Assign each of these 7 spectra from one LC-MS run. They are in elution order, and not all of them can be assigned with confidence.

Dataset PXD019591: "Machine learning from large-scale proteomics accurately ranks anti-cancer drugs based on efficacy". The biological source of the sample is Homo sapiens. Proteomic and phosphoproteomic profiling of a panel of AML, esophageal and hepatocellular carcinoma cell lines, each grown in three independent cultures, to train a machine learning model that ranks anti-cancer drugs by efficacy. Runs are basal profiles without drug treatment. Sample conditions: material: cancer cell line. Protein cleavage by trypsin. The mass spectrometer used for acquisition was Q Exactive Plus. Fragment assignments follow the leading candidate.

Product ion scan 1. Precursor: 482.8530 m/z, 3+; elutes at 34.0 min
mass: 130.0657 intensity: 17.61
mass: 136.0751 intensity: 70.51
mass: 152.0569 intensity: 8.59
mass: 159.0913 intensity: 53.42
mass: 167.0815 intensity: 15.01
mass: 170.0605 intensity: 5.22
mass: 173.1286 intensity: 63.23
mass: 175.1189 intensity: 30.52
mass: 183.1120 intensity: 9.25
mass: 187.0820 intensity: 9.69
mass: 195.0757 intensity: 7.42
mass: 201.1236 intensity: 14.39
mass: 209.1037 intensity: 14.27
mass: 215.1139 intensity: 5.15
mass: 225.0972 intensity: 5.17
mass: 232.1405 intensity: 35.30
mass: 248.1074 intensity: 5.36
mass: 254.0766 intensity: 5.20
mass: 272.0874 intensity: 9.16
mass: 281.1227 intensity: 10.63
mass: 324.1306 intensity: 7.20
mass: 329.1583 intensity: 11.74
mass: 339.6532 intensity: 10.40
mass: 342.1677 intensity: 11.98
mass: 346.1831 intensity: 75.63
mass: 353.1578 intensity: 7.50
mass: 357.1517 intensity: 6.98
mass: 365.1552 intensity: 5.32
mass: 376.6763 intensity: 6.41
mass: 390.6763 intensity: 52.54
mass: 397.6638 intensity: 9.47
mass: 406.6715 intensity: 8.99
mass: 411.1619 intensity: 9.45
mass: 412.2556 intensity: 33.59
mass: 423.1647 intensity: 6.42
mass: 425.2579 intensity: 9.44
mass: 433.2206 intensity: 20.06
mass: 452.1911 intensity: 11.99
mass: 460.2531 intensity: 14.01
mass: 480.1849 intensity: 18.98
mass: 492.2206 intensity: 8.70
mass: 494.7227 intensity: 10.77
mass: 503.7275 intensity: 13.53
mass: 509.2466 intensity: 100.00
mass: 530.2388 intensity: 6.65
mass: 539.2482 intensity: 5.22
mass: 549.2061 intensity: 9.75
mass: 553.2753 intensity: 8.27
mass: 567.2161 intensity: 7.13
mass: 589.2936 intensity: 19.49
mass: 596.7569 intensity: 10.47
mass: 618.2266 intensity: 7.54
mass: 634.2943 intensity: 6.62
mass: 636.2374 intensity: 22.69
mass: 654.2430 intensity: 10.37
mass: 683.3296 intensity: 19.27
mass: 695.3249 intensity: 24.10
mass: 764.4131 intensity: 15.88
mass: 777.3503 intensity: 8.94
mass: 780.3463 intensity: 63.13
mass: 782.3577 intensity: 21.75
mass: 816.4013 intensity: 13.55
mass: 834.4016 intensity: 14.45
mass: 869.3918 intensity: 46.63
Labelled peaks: {"y1": 175.1189, "y2": 232.1405, "y3": 346.1831, "y4": 509.2466, "y5": 695.3249, "y6": 782.3577, "y7": 869.3918, "y8 2+": 503.7275, "y9 2+": 539.2482, "y10 2+": 596.7569, "y2-NH3": 215.1139, "y3-NH3": 329.1583, "y4-NH3": 492.2206, "y5-NH3 2+": 339.6532, "y8-H2O 2+": 494.7227, "y9-H2O 2+": 530.2388, "b3-H3PO4": 272.0874, "b5-H3PO4": 480.1849, "b6-H3PO4": 567.2161, "b7-H3PO4": 654.2430, "internal AH": 209.1037, "internal HS": 225.0972, "internal DAH": 324.1306, "internal DAHS": 411.1619, "imm(Y)": 136.0751, "imm(W)": 159.0913}
Candidate: SS(+79.97)DAHSSWYNGR, toss-up, 50%; or S(+79.97)SDAHSSWYNGR, toss-up, 50%

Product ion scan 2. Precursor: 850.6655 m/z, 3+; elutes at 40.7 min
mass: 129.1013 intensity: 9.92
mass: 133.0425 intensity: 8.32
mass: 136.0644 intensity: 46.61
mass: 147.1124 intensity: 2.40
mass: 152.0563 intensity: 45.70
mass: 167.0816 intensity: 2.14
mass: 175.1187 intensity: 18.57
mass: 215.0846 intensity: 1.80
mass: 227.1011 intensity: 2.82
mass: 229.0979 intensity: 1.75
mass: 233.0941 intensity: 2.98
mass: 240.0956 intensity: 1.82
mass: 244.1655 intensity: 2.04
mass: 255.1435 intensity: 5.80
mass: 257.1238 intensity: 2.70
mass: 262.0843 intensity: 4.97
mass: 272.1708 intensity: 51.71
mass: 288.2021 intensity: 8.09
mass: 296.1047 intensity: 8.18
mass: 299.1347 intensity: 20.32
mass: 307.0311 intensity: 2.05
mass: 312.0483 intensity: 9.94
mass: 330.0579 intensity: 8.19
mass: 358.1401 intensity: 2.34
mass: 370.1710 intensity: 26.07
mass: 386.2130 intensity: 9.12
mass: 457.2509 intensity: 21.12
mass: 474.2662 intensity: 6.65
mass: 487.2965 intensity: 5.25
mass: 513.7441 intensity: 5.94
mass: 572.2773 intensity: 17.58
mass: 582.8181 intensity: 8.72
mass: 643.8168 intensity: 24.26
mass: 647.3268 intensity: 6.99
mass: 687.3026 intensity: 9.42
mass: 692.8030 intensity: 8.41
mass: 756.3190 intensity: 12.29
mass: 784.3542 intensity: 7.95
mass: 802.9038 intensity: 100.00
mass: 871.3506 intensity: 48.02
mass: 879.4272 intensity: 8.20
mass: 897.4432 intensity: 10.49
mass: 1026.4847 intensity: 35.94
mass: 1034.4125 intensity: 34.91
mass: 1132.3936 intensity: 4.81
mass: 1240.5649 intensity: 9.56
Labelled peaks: {"y1": 175.1187, "y2": 272.1708, "y3": 386.2130, "y4": 457.2509, "y5": 572.2773, "y6": 687.3026, "y9": 1132.3936, "b8": 784.3542, "b9": 897.4432, "b10": 1026.4847, "b10 2+": 513.7441, "y2-NH3": 255.1435, "y7-H3PO4": 756.3190, "y8-H3PO4": 871.3506, "y9-H3PO4": 1034.4125, "b9-H2O": 879.4272, "b12-H2O": 1240.5649, "internal MT-H2O": 215.0846, "internal MT": 233.0941, "internal TC(+57.02)": 262.0843, "imm(C(cam))": 133.0425}
Candidate: GSQVTHSSLEMTC(+57.02)YDS(+79.97)DDANPR, near certain, 99%

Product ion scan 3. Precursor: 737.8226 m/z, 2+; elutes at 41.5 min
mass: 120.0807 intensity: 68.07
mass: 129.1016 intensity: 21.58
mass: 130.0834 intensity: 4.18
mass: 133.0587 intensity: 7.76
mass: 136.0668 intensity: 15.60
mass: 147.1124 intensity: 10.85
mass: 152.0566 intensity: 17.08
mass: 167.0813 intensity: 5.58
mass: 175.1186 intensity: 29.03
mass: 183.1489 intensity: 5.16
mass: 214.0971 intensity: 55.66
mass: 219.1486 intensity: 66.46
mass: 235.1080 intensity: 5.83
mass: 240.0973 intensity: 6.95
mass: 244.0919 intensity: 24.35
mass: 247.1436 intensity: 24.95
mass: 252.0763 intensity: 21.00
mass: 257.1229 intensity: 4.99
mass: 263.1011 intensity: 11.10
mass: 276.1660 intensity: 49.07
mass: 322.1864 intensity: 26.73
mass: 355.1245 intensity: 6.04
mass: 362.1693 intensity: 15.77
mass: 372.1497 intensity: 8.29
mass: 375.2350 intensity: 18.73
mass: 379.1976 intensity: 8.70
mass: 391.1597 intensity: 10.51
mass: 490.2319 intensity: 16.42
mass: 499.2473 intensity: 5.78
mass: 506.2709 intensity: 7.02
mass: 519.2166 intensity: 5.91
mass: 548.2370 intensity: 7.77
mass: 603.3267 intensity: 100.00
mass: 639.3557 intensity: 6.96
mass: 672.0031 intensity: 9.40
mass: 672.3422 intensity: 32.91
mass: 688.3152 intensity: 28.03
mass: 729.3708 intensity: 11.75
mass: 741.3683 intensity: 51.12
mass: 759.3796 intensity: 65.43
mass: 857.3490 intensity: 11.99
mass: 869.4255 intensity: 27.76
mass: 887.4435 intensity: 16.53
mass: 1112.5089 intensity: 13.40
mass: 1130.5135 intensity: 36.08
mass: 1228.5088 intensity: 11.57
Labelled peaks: {"y1": 175.1186, "y2": 276.1660, "y3": 375.2350, "y4": 506.2709, "y5": 603.3267, "y7": 857.3490, "y10": 1228.5088, "b2": 247.1436, "b3": 362.1693, "b4": 490.2319, "y6-H3PO4": 672.3422, "y7-H3PO4": 759.3796, "y8-H3PO4": 887.4435, "y9-H2O 2+": 548.2370, "y10-H3PO4": 1130.5135, "a2": 219.1486, "internal FD-CO": 235.1080, "internal DQ": 244.0919, "internal QQ": 257.1229, "internal FD": 263.1011, "internal DQQ": 372.1497, "internal FDQ": 391.1597, "internal FDQQ": 519.2166, "imm(F)": 120.0807}
Candidate: VFDQQSS(+79.97)PMVTR, very likely, 95%

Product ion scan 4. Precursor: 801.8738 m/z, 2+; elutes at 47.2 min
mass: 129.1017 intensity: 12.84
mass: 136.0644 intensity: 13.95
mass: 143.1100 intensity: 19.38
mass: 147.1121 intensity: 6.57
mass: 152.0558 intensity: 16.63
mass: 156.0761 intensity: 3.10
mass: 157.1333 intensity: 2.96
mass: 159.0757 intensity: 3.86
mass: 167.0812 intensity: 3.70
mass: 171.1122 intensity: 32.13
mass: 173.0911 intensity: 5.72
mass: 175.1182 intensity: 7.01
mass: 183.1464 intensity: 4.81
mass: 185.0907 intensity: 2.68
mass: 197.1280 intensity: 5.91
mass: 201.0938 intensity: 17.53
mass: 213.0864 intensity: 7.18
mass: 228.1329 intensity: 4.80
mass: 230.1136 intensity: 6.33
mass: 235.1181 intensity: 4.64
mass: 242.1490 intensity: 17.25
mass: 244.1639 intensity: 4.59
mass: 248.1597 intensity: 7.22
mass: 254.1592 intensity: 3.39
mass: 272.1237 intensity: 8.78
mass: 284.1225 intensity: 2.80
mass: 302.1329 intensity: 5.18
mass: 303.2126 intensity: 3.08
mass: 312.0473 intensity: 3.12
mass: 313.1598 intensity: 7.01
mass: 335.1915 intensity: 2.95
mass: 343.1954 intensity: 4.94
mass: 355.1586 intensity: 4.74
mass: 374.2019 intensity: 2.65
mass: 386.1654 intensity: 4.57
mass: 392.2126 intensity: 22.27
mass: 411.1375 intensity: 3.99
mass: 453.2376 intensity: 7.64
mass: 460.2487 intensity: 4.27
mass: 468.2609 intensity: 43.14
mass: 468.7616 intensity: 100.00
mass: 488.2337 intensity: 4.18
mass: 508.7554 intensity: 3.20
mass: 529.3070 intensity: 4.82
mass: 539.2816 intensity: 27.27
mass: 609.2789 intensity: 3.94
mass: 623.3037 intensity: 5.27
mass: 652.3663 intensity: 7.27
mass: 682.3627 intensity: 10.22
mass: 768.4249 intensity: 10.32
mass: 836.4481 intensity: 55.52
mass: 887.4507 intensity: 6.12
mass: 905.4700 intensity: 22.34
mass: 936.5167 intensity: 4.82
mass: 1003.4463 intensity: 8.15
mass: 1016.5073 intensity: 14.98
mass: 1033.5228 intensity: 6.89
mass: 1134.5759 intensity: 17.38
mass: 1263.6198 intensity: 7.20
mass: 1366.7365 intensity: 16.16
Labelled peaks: {"y1": 147.1121, "y2": 248.1597, "y3": 335.1915, "y4": 392.2126, "y5": 539.2816, "y6": 652.3663, "y8": 836.4481, "y9": 1003.4463, "b2": 171.1122, "b3": 242.1490, "y1-H2O": 129.1017, "y4-H2O": 374.2019, "y9-H3PO4": 905.4700, "y9-H3PO4 2+": 453.2376, "y10-H3PO4": 1033.5228, "y11-H3PO4": 1134.5759, "y12-H3PO4": 1263.6198, "internal AAE": 272.1237, "internal AET-H2O": 284.1225, "internal AET": 302.1329}
Candidate: VAAETQS(+79.97)PSLFGSTK, near certain, 99%

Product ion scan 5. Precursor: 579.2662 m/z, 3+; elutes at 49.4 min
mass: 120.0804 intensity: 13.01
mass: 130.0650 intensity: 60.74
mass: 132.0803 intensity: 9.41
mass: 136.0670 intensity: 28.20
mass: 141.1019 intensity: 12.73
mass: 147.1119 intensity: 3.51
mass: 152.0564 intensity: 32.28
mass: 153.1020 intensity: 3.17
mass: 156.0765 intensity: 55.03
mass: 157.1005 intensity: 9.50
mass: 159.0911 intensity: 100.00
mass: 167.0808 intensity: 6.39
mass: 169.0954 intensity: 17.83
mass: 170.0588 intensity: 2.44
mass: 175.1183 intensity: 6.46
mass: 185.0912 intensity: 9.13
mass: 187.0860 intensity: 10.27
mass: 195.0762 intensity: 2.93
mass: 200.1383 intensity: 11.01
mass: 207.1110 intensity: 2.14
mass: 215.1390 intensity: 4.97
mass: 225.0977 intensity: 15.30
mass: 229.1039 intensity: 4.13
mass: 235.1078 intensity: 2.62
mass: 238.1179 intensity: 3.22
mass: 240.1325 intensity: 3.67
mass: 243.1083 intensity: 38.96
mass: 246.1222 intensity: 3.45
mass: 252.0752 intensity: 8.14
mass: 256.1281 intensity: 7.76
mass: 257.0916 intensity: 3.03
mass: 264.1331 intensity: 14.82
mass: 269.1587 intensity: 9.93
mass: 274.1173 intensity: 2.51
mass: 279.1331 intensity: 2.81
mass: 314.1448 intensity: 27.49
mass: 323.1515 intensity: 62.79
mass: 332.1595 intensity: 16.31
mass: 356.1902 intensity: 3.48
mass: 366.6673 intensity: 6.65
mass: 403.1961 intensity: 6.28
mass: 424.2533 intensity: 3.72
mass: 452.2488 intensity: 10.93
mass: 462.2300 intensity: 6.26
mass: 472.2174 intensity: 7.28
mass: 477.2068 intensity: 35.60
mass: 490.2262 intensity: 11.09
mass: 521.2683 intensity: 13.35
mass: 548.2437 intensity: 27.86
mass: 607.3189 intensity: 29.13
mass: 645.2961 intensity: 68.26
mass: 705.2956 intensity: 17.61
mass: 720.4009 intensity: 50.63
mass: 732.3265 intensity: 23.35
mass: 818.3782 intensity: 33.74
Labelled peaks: {"y1": 156.0765, "y2": 243.1083, "y3": 314.1448, "y4": 477.2068, "y5": 548.2437, "y6": 645.2961, "y6 2+": 323.1515, "y7": 732.3265, "y7 2+": 366.6673, "b2": 200.1383, "b7": 705.2956, "b8": 818.3782, "y2-H2O": 225.0977, "b3-H3PO4": 269.1587, "b7-H3PO4": 607.3189, "b8-H3PO4": 720.4009, "internal PA-CO": 141.1019, "internal PS-H2O": 167.0808, "internal PA": 169.0954, "internal PS": 185.0912, "internal AY-CO": 207.1110, "internal AY": 235.1078, "internal SPA-H2O": 238.1179, "internal WS-CO": 246.1222, "internal SPA": 256.1281, "internal WS": 274.1173, "internal PAY": 332.1595, "internal PAYA": 403.1961, "internal PPSGL": 452.2488, "internal PAYAS": 490.2262, "imm(W)": 159.0911}
Candidate: KAS(+79.97)PPSGLWSPAYASH, very likely, 90%; or KASPPS(+79.97)GLWSPAYASH, long shot, 5%

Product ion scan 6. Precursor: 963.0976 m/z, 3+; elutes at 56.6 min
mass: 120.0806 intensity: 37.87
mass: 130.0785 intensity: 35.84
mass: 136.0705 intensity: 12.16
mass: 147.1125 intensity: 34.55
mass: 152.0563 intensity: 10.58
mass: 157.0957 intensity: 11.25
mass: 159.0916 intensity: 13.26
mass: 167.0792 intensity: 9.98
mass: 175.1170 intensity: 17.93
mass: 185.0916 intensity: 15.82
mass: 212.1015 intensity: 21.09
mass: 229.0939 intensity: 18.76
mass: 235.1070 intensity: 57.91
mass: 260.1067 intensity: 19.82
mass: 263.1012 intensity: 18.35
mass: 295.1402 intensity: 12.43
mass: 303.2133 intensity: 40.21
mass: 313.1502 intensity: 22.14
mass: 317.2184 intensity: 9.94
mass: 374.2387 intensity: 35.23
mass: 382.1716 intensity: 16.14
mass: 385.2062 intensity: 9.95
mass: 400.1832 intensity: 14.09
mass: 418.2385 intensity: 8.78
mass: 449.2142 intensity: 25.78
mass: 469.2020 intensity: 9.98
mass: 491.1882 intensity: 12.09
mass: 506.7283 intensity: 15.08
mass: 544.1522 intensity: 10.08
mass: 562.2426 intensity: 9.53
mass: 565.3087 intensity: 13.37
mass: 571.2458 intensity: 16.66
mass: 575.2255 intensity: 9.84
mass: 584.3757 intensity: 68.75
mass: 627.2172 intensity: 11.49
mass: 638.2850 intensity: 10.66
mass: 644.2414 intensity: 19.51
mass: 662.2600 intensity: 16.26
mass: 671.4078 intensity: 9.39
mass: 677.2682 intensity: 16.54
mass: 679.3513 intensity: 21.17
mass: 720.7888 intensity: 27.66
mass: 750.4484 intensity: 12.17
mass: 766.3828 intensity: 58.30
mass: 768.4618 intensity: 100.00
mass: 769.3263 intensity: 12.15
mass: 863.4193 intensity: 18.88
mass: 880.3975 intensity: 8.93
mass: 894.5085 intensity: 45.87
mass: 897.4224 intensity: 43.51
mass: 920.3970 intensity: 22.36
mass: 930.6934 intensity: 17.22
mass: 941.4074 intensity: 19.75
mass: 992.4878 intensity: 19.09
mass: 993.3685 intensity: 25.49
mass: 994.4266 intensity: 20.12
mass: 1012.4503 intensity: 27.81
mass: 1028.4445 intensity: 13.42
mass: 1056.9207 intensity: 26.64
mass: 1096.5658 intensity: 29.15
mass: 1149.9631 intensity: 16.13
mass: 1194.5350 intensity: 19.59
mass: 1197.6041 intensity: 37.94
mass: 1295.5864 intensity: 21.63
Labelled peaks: {"y1": 147.1125, "y3": 317.2184, "y4": 374.2387, "y6": 584.3757, "y7": 671.4078, "y8": 768.4618, "y10": 992.4878, "y12": 1194.5350, "y13": 1295.5864, "b2": 260.1067, "b5": 575.2255, "b6": 662.2600, "y8-H2O": 750.4484, "y10-H3PO4": 894.5085, "y12-H3PO4": 1096.5658, "y13-H3PO4": 1197.6041, "b6-H2O": 644.2414, "b9-H2O": 941.4074, "b10-H2O": 1028.4445, "internal SP-CO": 157.0957, "internal SP": 185.0916, "internal PN": 212.1015, "internal NN": 229.0939, "internal SF": 235.1070, "internal PNT-H2O": 295.1402, "internal PNT": 313.1502, "internal SPSI": 385.2062, "internal SPNT": 400.1832, "imm(F)": 120.0806}
Candidate: MQNNSSPSISPNTSFTSDGS(+79.97)PSPLGGIK, very likely, 90%

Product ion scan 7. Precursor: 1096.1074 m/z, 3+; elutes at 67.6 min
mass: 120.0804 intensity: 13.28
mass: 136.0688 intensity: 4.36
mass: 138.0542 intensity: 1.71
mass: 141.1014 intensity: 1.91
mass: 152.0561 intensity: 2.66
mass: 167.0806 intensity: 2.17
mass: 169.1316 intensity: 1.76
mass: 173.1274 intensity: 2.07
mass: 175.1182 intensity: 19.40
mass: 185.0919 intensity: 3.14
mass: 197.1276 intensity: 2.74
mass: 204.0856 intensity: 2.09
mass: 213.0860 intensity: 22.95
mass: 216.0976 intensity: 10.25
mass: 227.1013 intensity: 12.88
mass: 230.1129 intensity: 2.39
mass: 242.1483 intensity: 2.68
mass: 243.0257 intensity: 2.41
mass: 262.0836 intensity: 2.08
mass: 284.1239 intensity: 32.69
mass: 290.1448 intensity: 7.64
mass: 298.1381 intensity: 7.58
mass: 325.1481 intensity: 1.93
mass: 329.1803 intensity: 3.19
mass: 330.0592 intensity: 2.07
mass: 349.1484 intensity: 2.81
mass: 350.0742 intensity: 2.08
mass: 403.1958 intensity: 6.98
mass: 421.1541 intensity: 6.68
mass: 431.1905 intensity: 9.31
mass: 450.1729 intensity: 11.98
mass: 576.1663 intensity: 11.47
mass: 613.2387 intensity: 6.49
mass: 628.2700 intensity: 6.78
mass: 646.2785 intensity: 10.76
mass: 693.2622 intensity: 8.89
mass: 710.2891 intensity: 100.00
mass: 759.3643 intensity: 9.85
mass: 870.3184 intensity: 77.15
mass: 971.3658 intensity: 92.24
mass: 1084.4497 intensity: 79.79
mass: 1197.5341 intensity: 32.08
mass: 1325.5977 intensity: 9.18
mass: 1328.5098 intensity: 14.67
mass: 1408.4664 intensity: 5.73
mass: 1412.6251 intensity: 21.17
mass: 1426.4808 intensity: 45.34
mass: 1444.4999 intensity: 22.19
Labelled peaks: {"y1": 175.1182, "y2": 290.1448, "y3": 450.1729, "y4": 613.2387, "y5": 710.2891, "y6": 870.3184, "y7": 971.3658, "y8": 1084.4497, "y9": 1197.5341, "y10": 1325.5977, "y11": 1412.6251, "b3": 350.0742, "b5": 576.1663, "b14": 1444.4999, "y5-NH3": 693.2622, "b4-H3PO4": 349.1484, "b14-H2O": 1426.4808, "internal PD-CO": 185.0919, "internal PD": 213.0860, "internal SQ": 216.0976, "internal PE": 227.1013, "internal QL": 242.1483, "internal TC(+57.02)": 262.0836, "internal PDA": 284.1239, "internal PEA": 298.1381, "internal SQL": 329.1803, "internal C(+57.02)PY": 421.1541, "internal PDAF": 431.1905, "internal PDAFSQ": 646.2785, "imm(F)": 120.0804}
Candidate: (-17.03)-QGT(+79.97)PEASGHDENGTPDAFSQLLTC(+57.02)PYC(+57.02)DR, near certain, 98%